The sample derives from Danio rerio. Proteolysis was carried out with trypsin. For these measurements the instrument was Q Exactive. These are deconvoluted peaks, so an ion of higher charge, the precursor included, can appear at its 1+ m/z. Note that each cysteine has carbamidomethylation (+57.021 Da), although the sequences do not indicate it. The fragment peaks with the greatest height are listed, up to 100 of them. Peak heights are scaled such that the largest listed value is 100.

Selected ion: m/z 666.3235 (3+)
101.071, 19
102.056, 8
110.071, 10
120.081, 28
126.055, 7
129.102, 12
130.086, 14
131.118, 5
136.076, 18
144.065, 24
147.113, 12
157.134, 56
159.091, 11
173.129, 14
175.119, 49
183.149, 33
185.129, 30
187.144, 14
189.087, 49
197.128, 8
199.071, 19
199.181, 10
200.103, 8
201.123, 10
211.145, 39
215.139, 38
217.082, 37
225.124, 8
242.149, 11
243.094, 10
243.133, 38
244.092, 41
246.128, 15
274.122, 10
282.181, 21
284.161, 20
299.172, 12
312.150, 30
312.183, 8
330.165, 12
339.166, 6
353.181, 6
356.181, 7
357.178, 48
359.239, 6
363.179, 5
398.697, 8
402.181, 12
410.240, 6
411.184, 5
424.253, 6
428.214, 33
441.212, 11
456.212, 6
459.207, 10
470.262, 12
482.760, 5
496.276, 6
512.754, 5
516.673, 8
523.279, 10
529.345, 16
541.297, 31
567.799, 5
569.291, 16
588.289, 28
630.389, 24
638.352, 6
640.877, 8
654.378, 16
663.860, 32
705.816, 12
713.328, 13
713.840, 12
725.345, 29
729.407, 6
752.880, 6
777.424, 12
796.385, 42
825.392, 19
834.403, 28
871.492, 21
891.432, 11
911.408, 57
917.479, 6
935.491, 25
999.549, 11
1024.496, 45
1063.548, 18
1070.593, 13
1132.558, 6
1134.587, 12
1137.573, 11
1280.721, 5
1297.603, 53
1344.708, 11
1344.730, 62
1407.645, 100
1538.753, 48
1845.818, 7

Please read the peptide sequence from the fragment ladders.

The precursor appears at m/z 666.3235 with charge 3+; its neutral mass is 1995.949 Da.

y-ion series, C-terminus onward, starting at 19.018 (water plus a proton):
y1 175.119: +156.101 = R
y2 312.183: +137.064 = H
y4 588.289: +276.106 = a gap that fits E + F (order open)
y5 725.345: +137.056 = H
y6 796.385: +71.040 = A
y7 911.408: +115.023 = D
y8 1024.496: +113.088 = L/I
y9 1137.573: +113.077 = L/I
y10 1297.603: +160.030 = C(+57.02)
y12 1538.753: +241.150 = a gap that fits L/I + Q (order open)
From the final y ion to the whole peptide (MH+): 458.20 = an unread stretch

b ions: N-terminus first, starting mass one proton (1.007):
b2 217.082: +216.075 = a gap that fits D + T, or E + S (order open)
b3 330.165: +113.083 = L/I
b4 459.207: +129.042 = E

These singly charged ions give only part of the sequence: [216.075 Da]LE[241.150 Da]CLLDAH[276.106 Da]HR. Read L as L or I.

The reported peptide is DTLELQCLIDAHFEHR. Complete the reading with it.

216.075: DT, 216.075 by calculation
241.150: LQ, 241.143 by calculation
276.106: FE, 276.111 by calculation
Total: 1995.947 Da calculated, 1995.949 Da from the precursor.

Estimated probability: 99%
What each peak is:
101.071,immonium Q
102.056,immonium E
110.071,immonium H
120.081,immonium F
175.119,y1
189.087,a2
199.071,b2-H2O
217.082,b2
312.150,b3-H2O
312.183,y2
330.165,b3
363.179,y5++
398.697,y6++
402.181,int. LQC
456.212,y7++
459.207,b4
512.754,y8++
569.291,y9++
588.289,y4
713.328,y11++
725.345,y5
796.385,y6
825.392,y13-H2O++
834.403,y13++
911.408,y7
1024.496,y8
1137.573,y9
1297.603,y10
1407.645,y11-H2O
1538.753,y12